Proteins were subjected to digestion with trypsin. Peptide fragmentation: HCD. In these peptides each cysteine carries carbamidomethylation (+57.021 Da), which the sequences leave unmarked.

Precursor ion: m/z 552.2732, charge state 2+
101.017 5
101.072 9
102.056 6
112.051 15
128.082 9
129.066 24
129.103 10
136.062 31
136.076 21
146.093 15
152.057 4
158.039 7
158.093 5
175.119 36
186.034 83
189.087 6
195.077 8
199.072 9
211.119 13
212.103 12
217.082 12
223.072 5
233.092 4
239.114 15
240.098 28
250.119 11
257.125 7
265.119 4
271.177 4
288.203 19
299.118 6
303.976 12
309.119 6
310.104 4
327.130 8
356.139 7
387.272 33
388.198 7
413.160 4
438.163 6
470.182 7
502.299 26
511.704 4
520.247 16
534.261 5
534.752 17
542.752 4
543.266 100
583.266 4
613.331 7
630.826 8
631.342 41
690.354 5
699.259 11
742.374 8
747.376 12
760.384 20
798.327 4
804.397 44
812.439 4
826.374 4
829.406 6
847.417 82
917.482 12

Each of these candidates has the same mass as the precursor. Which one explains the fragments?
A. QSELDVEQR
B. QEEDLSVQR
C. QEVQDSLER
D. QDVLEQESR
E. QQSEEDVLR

Option E.

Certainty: 0.99
Peak assignments:
175.119	y1
288.203	y2
387.272	y3
502.299	y4
631.342	y5
760.384	y6
847.417	y7
257.125	b2
158.093	y1-NH3
271.177	y2-NH3
613.331	y5-H2O
742.374	y6-H2O
829.406	y7-H2O
239.114	b2-H2O
240.098	b2-NH3
327.130	b3-NH3
699.259	b6-H2O
798.327	b7-H2O
101.072	a1
543.266	p-H2O^2+
189.087	int SE-CO
199.072	int SE-H2O
217.082	int SE
102.056	immonium E